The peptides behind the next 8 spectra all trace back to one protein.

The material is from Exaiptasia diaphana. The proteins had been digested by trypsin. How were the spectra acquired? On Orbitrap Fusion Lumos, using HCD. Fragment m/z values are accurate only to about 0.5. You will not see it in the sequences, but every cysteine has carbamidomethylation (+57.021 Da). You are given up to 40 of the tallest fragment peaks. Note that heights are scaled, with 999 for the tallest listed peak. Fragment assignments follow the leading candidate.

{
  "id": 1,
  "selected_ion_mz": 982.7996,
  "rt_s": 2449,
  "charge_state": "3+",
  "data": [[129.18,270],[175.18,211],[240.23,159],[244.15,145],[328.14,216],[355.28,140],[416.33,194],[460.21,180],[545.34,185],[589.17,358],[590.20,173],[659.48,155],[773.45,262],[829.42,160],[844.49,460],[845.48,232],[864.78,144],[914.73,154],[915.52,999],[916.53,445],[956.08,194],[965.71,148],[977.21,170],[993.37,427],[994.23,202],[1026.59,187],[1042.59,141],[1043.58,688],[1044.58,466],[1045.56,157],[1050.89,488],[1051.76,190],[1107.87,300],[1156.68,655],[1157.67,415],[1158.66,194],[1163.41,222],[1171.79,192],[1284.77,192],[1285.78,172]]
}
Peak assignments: 175.18 = y1, 416.33 = y3, 545.34 = y4, 659.48 = y5, 773.45 = y6, 844.49 = y7, 915.52 = y8, 1043.58 = y9, 1156.68 = y10, 1284.77 = y11, 864.78 = y15^2, 993.37 = y18^2, 1050.89 = y19^2, 1026.59 = y9-NH3, 460.21 = b4-NH3, 589.17 = b5-NH3, 829.42 = b7-H2O or y14^2, 977.21 = precursor-H2O^3, 590.20 = b5-NH3 iso1, 845.48 = y7 iso1, 916.53 = y8 iso1, 1044.58 = y9 iso1, 1157.67 = y10 iso1, 1285.78 = y11 iso1
First choice: QSM[Oxidation]NEQIDGVTAENEKLQAANNELQR
Probability correct: 99%

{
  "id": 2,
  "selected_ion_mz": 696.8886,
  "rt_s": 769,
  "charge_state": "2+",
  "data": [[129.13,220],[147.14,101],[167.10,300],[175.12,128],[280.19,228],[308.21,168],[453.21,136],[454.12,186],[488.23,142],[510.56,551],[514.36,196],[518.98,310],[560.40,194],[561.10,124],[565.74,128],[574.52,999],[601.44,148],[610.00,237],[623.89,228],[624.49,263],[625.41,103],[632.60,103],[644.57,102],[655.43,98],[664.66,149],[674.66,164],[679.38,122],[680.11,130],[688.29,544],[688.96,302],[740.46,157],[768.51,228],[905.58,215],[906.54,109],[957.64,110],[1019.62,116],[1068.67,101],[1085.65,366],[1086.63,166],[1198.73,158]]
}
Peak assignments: 147.14 = y1, 488.23 = y4, 655.43 = b5, 768.51 = b6, 905.58 = b7, 1019.62 = b8, 510.56 = b8^2, 574.52 = b9^2, 623.89 = b10^2, 610.00 = y10-H2O^2, 740.46 = a6, 129.13 = a1 or y1-H2O, 688.29 = precursor-H2O^2, 906.54 = b7 iso1
First choice: RELQQLHNQVK
Probability correct: 99%

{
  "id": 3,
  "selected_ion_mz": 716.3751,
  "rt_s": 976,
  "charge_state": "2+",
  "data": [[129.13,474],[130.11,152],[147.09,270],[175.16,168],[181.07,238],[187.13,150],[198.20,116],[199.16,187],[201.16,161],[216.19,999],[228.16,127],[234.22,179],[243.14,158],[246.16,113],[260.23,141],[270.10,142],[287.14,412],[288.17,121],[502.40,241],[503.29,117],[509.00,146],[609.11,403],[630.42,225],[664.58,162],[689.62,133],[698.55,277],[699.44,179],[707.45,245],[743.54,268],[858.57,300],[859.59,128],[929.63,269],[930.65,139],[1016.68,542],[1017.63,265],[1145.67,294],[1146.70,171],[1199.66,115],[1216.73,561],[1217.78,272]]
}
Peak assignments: 147.09 = y1, 260.23 = y2, 502.40 = y4, 630.42 = y5, 743.54 = y6, 858.57 = y7, 929.63 = y8, 1016.68 = y9, 509.00 = y9^2, 1145.67 = y10, 1216.73 = y11, 609.11 = y11^2, 216.19 = b2, 287.14 = b3, 503.29 = b5, 129.13 = y1-H2O, 1199.66 = y11-NH3, 198.20 = b2-H2O, 199.16 = b2-NH3, 270.10 = b3-NH3, 707.45 = precursor-H2O^2, 859.59 = y7 iso1, 930.65 = y8 iso1, 1017.63 = y9 iso1, 1146.70 = y10 iso1, 1217.78 = y11 iso1
First choice: SQAESADLKNQIK
Probability correct: 99%

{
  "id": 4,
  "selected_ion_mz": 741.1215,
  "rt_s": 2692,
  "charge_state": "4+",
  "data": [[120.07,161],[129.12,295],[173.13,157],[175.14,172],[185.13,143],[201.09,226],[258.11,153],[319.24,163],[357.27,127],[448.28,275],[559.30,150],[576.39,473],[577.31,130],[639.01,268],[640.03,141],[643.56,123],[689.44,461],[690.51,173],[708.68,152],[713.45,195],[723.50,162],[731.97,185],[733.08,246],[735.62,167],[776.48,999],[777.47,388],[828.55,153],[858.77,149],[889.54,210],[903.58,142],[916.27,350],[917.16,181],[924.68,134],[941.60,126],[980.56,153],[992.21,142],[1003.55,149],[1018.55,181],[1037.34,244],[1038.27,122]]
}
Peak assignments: 175.14 = y1, 319.24 = y3, 448.28 = y4, 576.39 = y5, 689.44 = y6, 776.48 = y7, 889.54 = y8, 1003.55 = y9, 357.27 = b3, 713.45 = b6, 828.55 = b7, 941.60 = b8, 858.77 = b15^2, 916.27 = b16^2, 1037.34 = b18^2, 559.30 = y5-NH3, 201.09 = a2, 577.31 = y5 iso1, 690.51 = y6 iso1, 777.47 = y7 iso1
First choice: VEQEKVDLDTEKSTLDQNLSLQESGR
Probability correct: 99%

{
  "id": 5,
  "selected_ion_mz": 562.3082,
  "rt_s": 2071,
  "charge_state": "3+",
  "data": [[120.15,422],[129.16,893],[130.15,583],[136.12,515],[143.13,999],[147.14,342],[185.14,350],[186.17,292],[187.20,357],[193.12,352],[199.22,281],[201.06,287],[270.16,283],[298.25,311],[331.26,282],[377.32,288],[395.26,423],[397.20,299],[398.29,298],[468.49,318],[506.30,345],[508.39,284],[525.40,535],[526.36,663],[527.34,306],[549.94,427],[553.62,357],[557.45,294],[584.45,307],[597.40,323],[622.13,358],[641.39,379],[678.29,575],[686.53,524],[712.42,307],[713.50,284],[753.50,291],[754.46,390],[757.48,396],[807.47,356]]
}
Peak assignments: 147.14 = y1, 331.26 = y3, 557.45 = y5, 686.53 = y6, 757.48 = b7, 678.29 = b12^2, 129.16 = y1-H2O, 201.06 = y2-NH3
First choice: KEALEGENQELLLAK
Probability correct: 99%

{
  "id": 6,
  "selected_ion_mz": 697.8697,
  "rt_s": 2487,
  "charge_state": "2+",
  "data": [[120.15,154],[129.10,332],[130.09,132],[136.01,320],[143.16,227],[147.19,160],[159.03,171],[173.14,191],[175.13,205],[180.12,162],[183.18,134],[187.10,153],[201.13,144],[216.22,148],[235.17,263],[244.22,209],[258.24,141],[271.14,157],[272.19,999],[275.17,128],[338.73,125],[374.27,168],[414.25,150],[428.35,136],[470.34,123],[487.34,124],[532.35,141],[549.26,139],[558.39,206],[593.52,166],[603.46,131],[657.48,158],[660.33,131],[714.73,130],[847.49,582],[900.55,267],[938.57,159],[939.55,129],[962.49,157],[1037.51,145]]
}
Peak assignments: 147.19 = y1, 275.17 = y2, 374.27 = y3, 487.34 = y4, 558.39 = y5, 657.48 = y6, 900.55 = y8, 235.17 = b2, 129.10 = y1-H2O, 258.24 = y2-NH3, 470.34 = y4-NH3
First choice: YALM[Oxidation]NEVAIVQK
Probability correct: 99%

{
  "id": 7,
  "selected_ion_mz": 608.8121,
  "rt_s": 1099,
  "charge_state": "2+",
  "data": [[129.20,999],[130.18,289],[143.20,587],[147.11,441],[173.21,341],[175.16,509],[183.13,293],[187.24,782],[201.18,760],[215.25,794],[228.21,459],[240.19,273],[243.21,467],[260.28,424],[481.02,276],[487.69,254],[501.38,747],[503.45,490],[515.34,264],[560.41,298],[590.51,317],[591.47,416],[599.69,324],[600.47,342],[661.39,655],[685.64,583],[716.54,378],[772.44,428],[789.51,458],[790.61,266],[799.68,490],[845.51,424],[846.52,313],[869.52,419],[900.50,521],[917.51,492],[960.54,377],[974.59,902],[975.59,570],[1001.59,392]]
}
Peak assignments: 147.11 = y1, 260.28 = y2, 560.41 = y5, 661.39 = y6, 789.51 = y7, 917.51 = y8, 201.18 = b2, 129.20 = y1-H2O, 183.13 = b2-H2O, 173.21 = a2, 599.69 = precursor-H2O^2, 790.61 = y7 iso1
First choice: EAVQQTANDLK
Probability correct: 99%

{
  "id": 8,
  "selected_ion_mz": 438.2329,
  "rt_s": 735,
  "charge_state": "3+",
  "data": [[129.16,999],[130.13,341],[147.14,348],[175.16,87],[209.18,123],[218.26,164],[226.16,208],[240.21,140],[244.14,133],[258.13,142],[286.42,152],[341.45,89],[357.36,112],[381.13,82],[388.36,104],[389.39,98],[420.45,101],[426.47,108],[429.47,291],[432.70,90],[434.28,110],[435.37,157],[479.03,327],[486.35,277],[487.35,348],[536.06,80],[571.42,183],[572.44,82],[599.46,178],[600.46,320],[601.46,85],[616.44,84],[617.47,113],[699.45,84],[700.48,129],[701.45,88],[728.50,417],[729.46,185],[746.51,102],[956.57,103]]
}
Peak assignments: 147.14 = y1, 218.26 = y2, 434.28 = y4, 571.42 = y5, 286.42 = y5^2, 699.45 = y6, 435.37 = y8^2, 956.57 = y9, 479.03 = y9^2, 599.46 = y11^2, 244.14 = b2, 357.36 = b3, 129.16 = y1-H2O, 341.45 = y6-H2O^2, 226.16 = b2-H2O, 426.47 = y8-H2O^2 or b4-H2O, 432.70 = precursor-H2O^3, 572.44 = y5 iso1
First choice: DKISGLQHSEAK
Probability correct: 99%

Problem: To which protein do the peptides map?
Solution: Rootletin-like coiled-coil domain-containing protein (A0A913X998).